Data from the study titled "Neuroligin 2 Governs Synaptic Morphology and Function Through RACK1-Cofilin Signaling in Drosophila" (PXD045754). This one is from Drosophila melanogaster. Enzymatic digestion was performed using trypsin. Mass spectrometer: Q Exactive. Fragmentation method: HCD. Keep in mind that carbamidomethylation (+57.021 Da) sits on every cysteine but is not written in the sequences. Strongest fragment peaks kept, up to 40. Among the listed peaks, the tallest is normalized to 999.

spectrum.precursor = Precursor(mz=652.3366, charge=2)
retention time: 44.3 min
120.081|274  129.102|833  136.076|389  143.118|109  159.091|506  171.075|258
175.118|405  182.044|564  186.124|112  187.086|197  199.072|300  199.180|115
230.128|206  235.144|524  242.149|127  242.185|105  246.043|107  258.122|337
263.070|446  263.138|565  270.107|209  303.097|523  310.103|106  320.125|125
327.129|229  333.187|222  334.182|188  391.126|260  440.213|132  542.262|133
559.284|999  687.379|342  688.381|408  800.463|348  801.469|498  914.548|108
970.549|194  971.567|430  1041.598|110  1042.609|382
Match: DM[Oxidation]AGLLKPESAR - 99%
Mods: oxidation on M2 | Formula: C54H94N16O19S | Mass error: -1.2 ppm | Backbone bonds with an ion: 8 of 11 | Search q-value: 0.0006 | Measured neutral mass: 1302.659 Da | Residues the ladder does not order: D1-M2, P8-E9, S10-A11
Peak annotations:
m/z 175.118: y1
m/z 199.072: b2-CH4SO
m/z 242.149: int(AGL)
m/z 263.070: b2
m/z 270.107: b3-CH4SO
m/z 327.129: b4-CH4SO
m/z 333.187: y3
m/z 391.126: b4
m/z 440.213: b5-CH4SO
m/z 542.262: y5-NH3
m/z 559.284: y5
m/z 687.379: y6
m/z 800.463: y7
m/z 970.549: y9
m/z 1041.598: y10